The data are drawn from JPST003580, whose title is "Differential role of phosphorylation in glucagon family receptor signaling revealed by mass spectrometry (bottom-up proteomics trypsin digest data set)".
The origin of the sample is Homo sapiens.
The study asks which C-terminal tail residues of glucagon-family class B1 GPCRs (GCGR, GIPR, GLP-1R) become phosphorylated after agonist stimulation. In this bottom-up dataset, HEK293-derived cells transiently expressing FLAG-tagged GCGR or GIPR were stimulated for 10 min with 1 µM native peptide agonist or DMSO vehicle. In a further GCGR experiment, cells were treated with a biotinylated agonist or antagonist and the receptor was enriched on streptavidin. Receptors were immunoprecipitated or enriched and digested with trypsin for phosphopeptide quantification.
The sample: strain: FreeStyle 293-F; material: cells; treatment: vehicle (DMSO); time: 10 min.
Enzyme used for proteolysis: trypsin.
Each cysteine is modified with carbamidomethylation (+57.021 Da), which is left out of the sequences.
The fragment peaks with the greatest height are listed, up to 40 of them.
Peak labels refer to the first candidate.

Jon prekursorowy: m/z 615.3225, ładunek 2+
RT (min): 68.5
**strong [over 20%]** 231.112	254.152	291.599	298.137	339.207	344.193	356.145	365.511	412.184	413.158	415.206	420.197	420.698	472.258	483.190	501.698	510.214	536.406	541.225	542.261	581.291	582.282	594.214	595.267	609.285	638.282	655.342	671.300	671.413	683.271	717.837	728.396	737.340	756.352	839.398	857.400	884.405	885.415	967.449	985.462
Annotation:
m/z 541.23: b6
m/z 638.28: b7
m/z 737.34: b8
m/z 884.41: b9
m/z 985.46: b10
m/z 671.41: y6-H2O
m/z 967.45: b10-H2O
m/z 885.42: b9 iso1
Leading candidate: GAPAEDPVFTIL [highly likely, 85%]
Formula: C57H88N12O18; Monoisotopic mass: 1228.6340 Da; Precursor mass error: -2.8 ppm; Share of listed intensity explained: 22%; Protein's organism: Homo sapiens; Residues the ladder does not order: G1-D6